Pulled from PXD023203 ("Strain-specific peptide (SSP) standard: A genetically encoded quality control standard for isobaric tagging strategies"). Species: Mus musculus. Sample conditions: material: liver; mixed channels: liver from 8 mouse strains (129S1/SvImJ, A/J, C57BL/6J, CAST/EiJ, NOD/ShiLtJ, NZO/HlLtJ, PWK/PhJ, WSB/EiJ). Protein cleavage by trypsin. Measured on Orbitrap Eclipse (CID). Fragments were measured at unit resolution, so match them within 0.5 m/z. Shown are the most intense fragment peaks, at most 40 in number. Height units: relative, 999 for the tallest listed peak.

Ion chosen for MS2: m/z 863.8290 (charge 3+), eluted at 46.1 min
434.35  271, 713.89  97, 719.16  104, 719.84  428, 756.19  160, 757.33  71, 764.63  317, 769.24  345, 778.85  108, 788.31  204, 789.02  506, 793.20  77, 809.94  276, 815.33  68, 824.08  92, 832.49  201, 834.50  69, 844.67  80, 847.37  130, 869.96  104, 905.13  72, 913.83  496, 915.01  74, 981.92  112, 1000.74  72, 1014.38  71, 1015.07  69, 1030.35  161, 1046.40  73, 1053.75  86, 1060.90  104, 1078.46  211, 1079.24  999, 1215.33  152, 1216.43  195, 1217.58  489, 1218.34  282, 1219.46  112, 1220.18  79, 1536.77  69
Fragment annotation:
  764.63 y4
  1536.77 y8
  769.24 y8(2+)
  981.92 y12(2+)
  1030.35 y13(2+) +P
  1078.46 y14(2+) +P
  434.35 b1 +[TMTpro]-E
  1053.75 b7
  913.83 b11(2+)
  824.08 y9-H2O(2+)
Match: [TMTpro]-EPPPVTQPENK[TMTpro]PESK[TMTpro] (prob. 0.99)
Modified residues: a TMTpro tag on the N-terminus, a TMTpro tag on K11 and a TMTpro tag on K15; Monoisotopic mass: 2588.4632 Da; Error: +0.8 ppm; Intensity explained: 28%; Neutral mass: 2588.465 Da; Residues whose order the peaks leave open: P4-Q7, P8-K11, P12-K15